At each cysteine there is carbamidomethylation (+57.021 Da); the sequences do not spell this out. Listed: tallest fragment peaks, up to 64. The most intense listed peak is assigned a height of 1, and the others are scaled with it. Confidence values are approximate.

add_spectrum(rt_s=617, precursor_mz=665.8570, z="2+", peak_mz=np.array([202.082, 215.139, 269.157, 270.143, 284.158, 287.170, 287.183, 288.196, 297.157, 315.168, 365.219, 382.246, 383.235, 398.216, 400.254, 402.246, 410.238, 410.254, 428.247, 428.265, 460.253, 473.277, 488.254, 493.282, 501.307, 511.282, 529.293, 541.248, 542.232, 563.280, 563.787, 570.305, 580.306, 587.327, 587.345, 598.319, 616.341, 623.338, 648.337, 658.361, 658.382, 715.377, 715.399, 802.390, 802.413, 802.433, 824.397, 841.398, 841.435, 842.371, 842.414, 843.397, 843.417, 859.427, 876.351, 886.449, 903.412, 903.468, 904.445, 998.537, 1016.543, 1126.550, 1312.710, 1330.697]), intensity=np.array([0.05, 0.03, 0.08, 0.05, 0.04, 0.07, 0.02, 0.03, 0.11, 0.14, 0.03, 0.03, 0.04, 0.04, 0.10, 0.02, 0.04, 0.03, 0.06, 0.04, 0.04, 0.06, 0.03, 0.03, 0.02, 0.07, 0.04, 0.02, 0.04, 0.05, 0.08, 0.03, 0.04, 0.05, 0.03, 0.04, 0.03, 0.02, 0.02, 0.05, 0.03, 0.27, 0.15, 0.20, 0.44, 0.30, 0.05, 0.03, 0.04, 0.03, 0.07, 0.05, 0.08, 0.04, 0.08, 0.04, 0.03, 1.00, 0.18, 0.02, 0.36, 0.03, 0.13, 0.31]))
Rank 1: GGSLLTSGANANLR
Chance of being right: 99%
Not ruled out: none
Modified residues: none
Chemical formula: C54H95N19O20
Share of listed intensity explained: 60%
Protein: Polygalacturonase (pglA1, A0A2K4WS58)
Position in protein: 190-203
Measured neutral mass: 1329.699 Da
Peak labels: y3 at 402.246, y4 at 473.277, y5 at 587.327, y6 at 658.361, y7 at 715.377, y8 at 802.413, y9 at 903.468, y10 at 1016.543, b3 at 202.082, b4 at 315.168, b5 at 428.247, b6 at 529.293, b7 at 616.341, y5-NH3 at 570.305, y9-NH3 at 886.449, y10-H2O at 998.537, b4-H2O at 297.157, b5-H2O at 410.238, b6-H2O at 511.282, b7-H2O at 598.319, b10-NH3 at 841.398, a4 at 287.170, a5 at 400.254, prec at 1330.697, internal LT at 215.139

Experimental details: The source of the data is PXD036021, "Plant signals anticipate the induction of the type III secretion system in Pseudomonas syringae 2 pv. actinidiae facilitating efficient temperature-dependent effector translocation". Sample species: Pseudomonas syringae. Protease for the digest: trypsin. Instrument: TripleTOF 5600.